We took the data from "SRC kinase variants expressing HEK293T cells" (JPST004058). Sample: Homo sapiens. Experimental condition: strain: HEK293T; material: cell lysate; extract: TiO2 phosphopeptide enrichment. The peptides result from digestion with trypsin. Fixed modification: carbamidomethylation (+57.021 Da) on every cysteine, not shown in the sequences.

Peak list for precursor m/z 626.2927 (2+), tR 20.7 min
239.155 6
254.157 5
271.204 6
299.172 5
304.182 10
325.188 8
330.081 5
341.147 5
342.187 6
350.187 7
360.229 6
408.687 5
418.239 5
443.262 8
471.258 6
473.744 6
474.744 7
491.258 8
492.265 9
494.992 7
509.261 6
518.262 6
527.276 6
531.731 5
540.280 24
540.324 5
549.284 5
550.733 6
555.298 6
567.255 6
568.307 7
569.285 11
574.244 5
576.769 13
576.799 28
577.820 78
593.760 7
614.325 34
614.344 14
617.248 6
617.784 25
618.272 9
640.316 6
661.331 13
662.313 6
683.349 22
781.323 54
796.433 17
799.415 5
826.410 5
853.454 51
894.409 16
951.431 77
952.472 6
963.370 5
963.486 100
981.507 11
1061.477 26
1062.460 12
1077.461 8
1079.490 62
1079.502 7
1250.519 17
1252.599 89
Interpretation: TAQGLS(ph)PVDQR, probability 99%
PTMs: phosphorylation on S6; Elemental formula: C48H83N16O21P; Explained intensity: 43%; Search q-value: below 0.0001; From protein: E3 ubiquitin-protein ligase TRIM33 (TRIM33, Q9UPN9); Taxon: Homo sapiens; Stretches of unproven order: T1-A2, P7-Q10
Fragment assignments:
239.155 6 n/a
254.157 5 n/a
271.204 6 n/a
299.172 5 internal-QGL
304.182 10 n/a
325.188 8 n/a
330.081 5 n/a
341.147 5 b4-17
342.187 6 n/a
350.187 7 n/a
360.229 6 n/a
408.687 5 n/a
418.239 5 n/a
443.262 8 a5
471.258 6 b5
473.744 6 n/a
474.744 7 n/a
491.258 8 y9-98^2
492.265 9 n/a
494.992 7 n/a
509.261 6 n/a
518.262 6 n/a
527.276 6 n/a
531.731 5 y9-17^2
540.280 24 b6-98
540.324 5 n/a
549.284 5 n/a
550.733 6 n/a
555.298 6 n/a
567.255 6 y10-17^2
568.307 7 n/a
569.285 11 n/a
574.244 5 n/a
576.769 13 n/a
576.799 28 n/a
577.820 78 n/a
593.760 7 n/a
614.325 34 y5
614.344 14 n/a
617.248 6 n/a
617.784 25 n/a
618.272 9 n/a
640.316 6 n/a
661.331 13 n/a
662.313 6 n/a
683.349 22 y6-98
781.323 54 y6
796.433 17 y7-98
799.415 5 n/a
826.410 5 n/a
853.454 51 y8-98
894.409 16 y7
951.431 77 y8
952.472 6 n/a
963.370 5 n/a
963.486 100 n/a
981.507 11 y9-98
1061.477 26 y9-18
1062.460 12 y9-17
1077.461 8 b10
1079.490 62 y9
1079.502 7 n/a
1250.519 17 n/a
1252.599 89 n/a